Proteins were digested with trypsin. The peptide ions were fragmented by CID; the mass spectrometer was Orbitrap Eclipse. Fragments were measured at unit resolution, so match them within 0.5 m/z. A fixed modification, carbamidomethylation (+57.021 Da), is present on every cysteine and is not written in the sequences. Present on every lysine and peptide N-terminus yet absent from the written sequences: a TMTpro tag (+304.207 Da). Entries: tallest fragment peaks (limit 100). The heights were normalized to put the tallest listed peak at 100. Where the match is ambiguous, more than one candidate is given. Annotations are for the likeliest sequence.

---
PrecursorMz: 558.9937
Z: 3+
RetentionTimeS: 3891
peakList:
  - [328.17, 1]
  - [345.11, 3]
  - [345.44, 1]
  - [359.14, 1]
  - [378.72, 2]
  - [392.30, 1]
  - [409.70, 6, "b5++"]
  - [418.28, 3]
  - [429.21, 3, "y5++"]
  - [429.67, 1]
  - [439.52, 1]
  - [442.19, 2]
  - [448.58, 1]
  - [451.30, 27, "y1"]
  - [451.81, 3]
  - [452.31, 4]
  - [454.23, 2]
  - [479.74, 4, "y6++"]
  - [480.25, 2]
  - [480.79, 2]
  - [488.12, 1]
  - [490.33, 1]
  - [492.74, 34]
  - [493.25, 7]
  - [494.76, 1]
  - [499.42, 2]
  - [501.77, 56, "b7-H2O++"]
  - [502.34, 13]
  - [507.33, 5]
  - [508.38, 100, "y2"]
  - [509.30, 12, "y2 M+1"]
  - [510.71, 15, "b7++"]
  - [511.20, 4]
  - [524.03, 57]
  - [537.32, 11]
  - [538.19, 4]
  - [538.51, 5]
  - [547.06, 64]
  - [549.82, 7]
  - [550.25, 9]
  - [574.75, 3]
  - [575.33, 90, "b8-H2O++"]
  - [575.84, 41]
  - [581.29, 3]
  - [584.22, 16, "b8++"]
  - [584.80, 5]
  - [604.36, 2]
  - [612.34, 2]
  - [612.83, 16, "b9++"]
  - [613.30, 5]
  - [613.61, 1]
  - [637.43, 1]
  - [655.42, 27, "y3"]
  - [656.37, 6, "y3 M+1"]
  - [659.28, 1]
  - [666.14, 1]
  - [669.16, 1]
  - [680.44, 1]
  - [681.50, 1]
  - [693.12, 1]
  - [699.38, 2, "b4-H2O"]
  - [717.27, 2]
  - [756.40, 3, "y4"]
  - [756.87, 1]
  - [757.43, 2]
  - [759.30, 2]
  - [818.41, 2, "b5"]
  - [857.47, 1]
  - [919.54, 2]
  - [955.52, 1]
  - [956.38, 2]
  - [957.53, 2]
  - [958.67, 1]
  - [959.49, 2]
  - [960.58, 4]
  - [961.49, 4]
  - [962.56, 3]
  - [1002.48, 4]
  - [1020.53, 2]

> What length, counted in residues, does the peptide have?
10 residues long.

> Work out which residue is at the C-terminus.
K, lysine.

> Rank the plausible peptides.
GNQLTTTFGK (99%)